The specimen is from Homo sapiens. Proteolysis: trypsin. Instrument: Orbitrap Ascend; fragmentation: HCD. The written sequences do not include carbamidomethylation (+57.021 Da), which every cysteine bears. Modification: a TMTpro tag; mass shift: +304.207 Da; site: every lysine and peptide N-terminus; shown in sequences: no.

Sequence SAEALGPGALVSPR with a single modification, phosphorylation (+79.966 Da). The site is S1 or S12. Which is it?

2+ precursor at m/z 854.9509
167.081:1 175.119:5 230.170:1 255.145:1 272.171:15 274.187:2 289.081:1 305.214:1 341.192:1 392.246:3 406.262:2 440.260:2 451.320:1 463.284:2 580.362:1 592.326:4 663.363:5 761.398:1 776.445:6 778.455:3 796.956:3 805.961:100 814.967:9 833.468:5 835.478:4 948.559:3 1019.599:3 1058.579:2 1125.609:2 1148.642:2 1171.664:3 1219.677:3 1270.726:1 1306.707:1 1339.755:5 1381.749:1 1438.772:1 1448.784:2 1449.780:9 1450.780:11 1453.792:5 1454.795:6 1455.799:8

Looking at b4 at 663.363, b5 at 776.445 and b6 at 833.468, the match is with S12, not with S1. Position of the modification: S12. Written out: SAEALGPGALVS[Phospho]PR.

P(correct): 99%
Identified fragments:
175.119  y1
255.145  y2-NH3
272.171  y2
305.214  intact tag
341.192  y3-H3PO4
392.246  b1
440.260  y4-H3PO4
463.284  b2
592.326  b3
663.363  b4
776.445  b5
778.455  y8-H3PO4
805.961  prec-H3PO4 2+
833.468  b6
835.478  y9-H3PO4
948.559  y10-H3PO4
1019.599  y11-H3PO4
1058.579  b9
1148.642  y12-H3PO4
1171.664  b10
1219.677  y13-H3PO4
1270.726  b11
1339.755  b12-H3PO4